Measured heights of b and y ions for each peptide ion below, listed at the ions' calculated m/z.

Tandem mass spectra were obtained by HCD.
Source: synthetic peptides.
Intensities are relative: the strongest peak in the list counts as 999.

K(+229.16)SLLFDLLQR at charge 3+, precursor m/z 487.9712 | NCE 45
175.119 529 y1
303.178 170 y2
416.262 230 y3
445.297 999 b2
529.346 529 y4
558.381 679 b3
644.373 330 y5
671.465 120 b4
791.441 250 y6
904.525 30 y7
933.561 20 b6

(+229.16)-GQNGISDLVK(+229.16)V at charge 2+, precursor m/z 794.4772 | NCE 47
287.192 589 b1
415.250 450 b2
475.344 549 y2
529.293 569 b3
574.413 140 y3
586.315 739 b4
687.497 170 y4
699.399 230 b5
786.431 100 b6
889.556 60 y6
901.458 999 b7
1014.542 160 b8
1113.610 50 b9

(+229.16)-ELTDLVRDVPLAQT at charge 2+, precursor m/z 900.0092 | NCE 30
359.213 20 b1
472.297 10 b2
529.298 20 y5
586.330 30 b8^2+
635.864 20 b9^2+
688.371 40 b4
740.932 20 b11^2+
776.451 30 b12^2+
840.480 80 b13^2+
899.495 70 y8
900.524 999 b6
1111.647 30 y10
1171.652 10 b8
1270.720 10 b9
1327.722 10 y12